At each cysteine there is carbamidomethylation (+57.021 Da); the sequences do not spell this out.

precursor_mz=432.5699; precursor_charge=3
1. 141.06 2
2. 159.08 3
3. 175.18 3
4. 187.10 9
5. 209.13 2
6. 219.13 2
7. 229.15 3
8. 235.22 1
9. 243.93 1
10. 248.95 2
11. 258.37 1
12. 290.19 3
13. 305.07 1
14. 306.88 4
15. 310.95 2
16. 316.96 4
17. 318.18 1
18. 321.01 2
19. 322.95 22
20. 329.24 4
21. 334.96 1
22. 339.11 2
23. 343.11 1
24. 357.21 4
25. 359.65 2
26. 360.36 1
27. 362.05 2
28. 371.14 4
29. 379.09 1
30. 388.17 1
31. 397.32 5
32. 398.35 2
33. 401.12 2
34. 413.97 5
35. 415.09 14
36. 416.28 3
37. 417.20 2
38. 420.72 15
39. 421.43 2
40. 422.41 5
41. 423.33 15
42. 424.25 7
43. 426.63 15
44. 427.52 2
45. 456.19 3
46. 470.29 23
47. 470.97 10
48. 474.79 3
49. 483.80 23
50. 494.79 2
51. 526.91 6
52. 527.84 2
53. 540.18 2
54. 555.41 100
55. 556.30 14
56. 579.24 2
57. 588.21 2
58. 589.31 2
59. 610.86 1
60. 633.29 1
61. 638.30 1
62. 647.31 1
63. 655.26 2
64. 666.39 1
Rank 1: GEGLVVEPKPDR
ID confidence: 99%
Matched intensity: 48%
Precursor neutral mass: 1294.688 Da
Matched peaks: y10^2 or b6 at 555.41 | y8^2 at 470.29 | precursor-H2O^3 at 426.63 | y7^2 at 420.72 | b2 at 187.10 | y9^2 at 526.91 | a4 at 329.24 | b4 at 357.21 | y1 at 175.18 | b5 at 456.19 | a2 at 159.08 | y2 at 290.19

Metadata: Source organism: Ceratopteris richardii. Experimental condition: run type: fraction series; material: frond extract; extract: native extract, size exclusion chromatography. The protease here was trypsin. The measurements were made on Orbitrap Fusion. Fragments were measured at unit resolution, so match them within 0.5 m/z.